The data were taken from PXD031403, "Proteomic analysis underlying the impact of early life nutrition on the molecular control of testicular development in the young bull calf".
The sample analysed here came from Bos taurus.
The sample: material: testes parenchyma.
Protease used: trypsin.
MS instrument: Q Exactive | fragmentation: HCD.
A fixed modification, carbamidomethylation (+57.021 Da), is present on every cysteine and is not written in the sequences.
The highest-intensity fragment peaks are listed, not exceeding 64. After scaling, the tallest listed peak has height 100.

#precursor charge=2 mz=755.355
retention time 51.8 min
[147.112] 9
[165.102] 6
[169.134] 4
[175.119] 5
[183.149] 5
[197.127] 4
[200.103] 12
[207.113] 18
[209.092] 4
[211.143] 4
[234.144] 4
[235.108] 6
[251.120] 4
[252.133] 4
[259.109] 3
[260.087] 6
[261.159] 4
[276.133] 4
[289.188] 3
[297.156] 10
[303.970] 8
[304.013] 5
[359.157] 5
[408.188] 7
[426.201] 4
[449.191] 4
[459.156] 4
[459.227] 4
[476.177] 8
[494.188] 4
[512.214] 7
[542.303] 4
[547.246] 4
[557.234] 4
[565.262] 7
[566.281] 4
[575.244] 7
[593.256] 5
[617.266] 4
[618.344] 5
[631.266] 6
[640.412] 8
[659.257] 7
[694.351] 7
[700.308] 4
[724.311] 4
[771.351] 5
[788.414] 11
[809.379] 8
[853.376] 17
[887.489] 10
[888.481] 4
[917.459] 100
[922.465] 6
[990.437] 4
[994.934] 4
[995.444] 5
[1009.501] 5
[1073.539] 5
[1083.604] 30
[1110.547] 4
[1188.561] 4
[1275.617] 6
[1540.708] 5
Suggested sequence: SFSDGVPSDSLEAAK
ID confidence: 99%
Mods: none | Calculated monoisotopic mass: 1508.6995 Da | Organism: Bos taurus | Measured neutral mass: 1508.695 Da | Cleavage: one end was not made by the enzyme
Labelled peaks: 147.112: y1+; 289.188: y3+; 618.344: y6+; 917.459: y9+; 459.227: y9++; 1073.539: y11+; 1188.561: y12+; 1275.617: y13+; 235.108: b2+; 494.188: b5+; 593.256: b6+; 476.177: b5-H2O+; 575.244: b6-H2O+; 207.113: a2+; 565.262: a6+; 260.087: int. SDG; 359.157: int. SDGV